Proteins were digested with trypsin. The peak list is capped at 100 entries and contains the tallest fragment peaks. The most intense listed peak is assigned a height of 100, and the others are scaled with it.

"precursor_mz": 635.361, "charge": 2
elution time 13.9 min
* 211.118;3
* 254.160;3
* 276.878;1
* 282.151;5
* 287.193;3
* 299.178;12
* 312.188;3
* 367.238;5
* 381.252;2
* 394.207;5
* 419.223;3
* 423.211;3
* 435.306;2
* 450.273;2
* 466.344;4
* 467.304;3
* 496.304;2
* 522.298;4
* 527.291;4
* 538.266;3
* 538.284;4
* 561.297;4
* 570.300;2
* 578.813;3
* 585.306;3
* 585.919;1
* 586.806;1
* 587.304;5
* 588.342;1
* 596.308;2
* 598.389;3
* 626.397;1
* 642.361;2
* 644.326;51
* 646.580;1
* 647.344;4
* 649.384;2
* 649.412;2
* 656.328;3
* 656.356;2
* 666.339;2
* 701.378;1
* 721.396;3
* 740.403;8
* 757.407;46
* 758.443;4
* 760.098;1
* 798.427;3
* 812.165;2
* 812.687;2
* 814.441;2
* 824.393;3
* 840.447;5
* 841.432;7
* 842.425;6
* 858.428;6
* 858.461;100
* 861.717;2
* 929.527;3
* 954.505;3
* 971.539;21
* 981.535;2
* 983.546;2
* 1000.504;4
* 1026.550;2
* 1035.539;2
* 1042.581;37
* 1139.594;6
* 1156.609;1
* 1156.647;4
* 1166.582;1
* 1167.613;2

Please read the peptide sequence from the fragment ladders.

The neutral mass is 1268.707 Da for the 2+ precursor at m/z 635.361.

y series (read from the C-terminus; start 19.018, water plus a proton):
y? 587.304: +568.286 = a gap that this step does not resolve
y? 644.326: +57.022 = G
y? 757.407: +113.081 = L/I
y? 858.461: +101.054 = T
y? 971.539: +113.078 = L/I
y? 1042.581: +71.042 = A
y? 1156.609: +114.028 = N
MH+ minus the last y ion: 113.11 = L/I

Combined: LNALTLG(568.286 Da). These steps give only the mass of each gap. Leu and Ile weigh the same, so both are written L.

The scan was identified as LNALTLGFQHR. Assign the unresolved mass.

568.286 = FQHR (calculated 568.287)
The peptide's calculated mass is 1268.699 Da.

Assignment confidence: 99%
Fragment ions:
| m/z | ion |
|---|---|
| 858.461 | y7 |
| 644.326 | y5 |
| 757.407 | y6 |
| 1042.581 | y9 |
| 971.539 | y8 |
| 841.432 | y7-17 |
| 1139.594 | y10-17 |
| 840.447 | y7-18 |
| 587.304 | y4 |
| 423.211 | y3-17 |
| 598.389 | a6 |
| 578.813 | y10(2+) |
| 954.505 | y8-17 |
| 570.300 | y10-17(2+) |
| 626.397 | b6 |
| 1156.609 | y10 |